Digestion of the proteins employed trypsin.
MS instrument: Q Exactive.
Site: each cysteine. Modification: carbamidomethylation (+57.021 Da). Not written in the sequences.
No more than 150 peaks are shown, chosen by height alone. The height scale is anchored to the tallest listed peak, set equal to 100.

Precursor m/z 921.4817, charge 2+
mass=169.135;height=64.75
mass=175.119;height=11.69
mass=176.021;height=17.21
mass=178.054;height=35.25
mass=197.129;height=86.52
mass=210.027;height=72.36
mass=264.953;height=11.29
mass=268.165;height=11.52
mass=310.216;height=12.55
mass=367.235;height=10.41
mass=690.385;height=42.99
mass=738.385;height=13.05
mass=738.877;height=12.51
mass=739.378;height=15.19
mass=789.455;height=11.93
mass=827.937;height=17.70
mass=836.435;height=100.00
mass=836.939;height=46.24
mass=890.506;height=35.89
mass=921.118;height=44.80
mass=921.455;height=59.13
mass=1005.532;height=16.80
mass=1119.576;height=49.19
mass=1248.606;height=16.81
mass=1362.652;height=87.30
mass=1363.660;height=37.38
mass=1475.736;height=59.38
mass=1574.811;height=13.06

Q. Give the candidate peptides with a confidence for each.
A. AVPVINENDTVATTEIR (confident)

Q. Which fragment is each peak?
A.
- y1, 175.12
- y6, 690.39
- y7, 789.46
- y8, 890.51
- y9, 1005.53
- y10, 1119.58
- y11, 1248.61
- y12, 1362.65
- y13, 1475.74
- y13^2, 738.39
- y14, 1574.81
- y15^2, 836.44
- b3, 268.17
- b4, 367.24
- y15-NH3^2, 827.94
- internal VP-CO, 169.14
- internal VP, 197.13
- internal PVI, 310.22
- y15^2 13C, 836.94
- y12 13C, 1363.66

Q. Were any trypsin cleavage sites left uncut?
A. The peptide contains none.